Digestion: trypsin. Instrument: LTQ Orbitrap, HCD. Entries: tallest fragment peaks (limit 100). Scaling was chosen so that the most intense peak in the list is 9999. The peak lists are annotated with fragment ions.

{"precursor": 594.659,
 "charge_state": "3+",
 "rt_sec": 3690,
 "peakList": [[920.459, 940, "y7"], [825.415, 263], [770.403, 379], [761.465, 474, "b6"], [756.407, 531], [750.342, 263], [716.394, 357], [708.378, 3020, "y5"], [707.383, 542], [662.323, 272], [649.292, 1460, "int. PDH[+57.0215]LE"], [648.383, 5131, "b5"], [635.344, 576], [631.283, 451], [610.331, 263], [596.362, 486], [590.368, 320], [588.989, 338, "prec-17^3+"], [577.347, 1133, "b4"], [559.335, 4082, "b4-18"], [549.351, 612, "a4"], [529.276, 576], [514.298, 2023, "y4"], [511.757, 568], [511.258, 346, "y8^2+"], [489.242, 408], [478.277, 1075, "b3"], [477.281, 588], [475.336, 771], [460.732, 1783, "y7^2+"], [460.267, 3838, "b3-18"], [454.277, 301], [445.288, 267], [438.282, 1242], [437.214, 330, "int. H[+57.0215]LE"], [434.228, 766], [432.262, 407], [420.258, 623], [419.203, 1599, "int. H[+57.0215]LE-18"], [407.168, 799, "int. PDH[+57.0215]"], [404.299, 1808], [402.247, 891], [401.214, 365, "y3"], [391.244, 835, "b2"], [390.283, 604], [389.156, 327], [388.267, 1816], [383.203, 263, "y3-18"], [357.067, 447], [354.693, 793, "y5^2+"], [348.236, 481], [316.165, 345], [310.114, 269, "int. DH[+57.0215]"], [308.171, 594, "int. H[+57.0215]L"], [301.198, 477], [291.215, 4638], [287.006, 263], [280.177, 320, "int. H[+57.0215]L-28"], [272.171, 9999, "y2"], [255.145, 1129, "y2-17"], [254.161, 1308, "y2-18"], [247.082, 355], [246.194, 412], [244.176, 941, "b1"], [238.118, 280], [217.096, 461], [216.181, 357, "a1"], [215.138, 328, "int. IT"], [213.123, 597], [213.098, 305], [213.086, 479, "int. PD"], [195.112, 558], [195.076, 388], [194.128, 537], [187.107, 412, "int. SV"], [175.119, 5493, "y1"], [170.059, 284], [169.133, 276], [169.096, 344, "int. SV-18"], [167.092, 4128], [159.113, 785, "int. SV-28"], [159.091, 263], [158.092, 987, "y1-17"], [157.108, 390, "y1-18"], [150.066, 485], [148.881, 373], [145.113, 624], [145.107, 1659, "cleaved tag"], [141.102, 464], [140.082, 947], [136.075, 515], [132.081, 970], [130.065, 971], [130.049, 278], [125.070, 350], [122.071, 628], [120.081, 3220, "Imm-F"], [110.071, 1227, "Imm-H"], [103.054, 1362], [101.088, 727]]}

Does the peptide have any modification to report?
Yes, this peptide carries an iTRAQ 4-plex tag on the N-terminus and carbamidomethylation on H10.

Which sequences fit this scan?
[+144.1021]-VFSVAITPDH[+57.0215]LEPR
P(correct): 0.90
Next best: -